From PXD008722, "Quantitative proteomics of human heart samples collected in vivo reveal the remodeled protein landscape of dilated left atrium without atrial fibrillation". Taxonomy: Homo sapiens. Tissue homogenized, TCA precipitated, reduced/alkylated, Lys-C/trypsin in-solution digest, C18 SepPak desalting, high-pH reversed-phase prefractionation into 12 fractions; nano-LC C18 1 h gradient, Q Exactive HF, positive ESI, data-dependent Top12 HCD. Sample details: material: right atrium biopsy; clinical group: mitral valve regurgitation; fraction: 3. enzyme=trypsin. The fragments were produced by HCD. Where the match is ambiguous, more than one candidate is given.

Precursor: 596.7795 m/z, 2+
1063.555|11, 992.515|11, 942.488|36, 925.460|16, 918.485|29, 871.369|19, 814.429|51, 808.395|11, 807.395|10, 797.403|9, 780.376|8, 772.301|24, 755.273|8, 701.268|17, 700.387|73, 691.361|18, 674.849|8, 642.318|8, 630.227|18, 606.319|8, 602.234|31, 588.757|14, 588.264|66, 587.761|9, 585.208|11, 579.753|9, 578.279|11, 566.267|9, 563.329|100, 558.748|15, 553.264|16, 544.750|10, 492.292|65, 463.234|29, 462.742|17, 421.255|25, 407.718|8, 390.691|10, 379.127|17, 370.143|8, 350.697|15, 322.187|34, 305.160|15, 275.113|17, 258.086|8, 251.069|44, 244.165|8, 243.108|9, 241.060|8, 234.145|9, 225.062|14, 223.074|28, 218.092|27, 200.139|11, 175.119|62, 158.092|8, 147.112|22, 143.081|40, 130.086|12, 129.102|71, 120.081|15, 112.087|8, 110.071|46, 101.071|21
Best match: SM(diox)QNHAAVFR (good)
Chemical formula: C49H77N17O16S | Calculated monoisotopic mass: 1191.5455 Da | Intensity explained: 69% | Cleavages seen: 9 of 9 | Residues whose order the peaks leave open: none
Ion assignments: {"563.329": "y5", "700.387": "y6", "588.264": "precursor-NH3 2+", "492.292": "y4", "175.119": "y1", "814.429": "y7", "110.071": "Imm-H", "251.069": "b2", "143.081": "internal AA", "942.488": "y8", "322.187": "y2", "602.234": "a5", "463.234": "y8-NH3 2+", "223.074": "a2", "421.255": "y3", "772.301": "b7", "101.071": "Imm-Q", "871.369": "b8", "630.227": "b5", "701.268": "b6", "379.127": "b3", "553.264": "y9 2+", "925.460": "y8-NH3", "120.081": "Imm-F", "350.697": "y6 2+", "305.160": "y2-NH3", "544.750": "y9-NH3 2+", "797.403": "y7-NH3", "243.108": "internal QN", "158.092": "y1-NH3", "407.718": "y7 2+", "112.087": "Imm-R-NH3", "755.273": "b7-NH3"}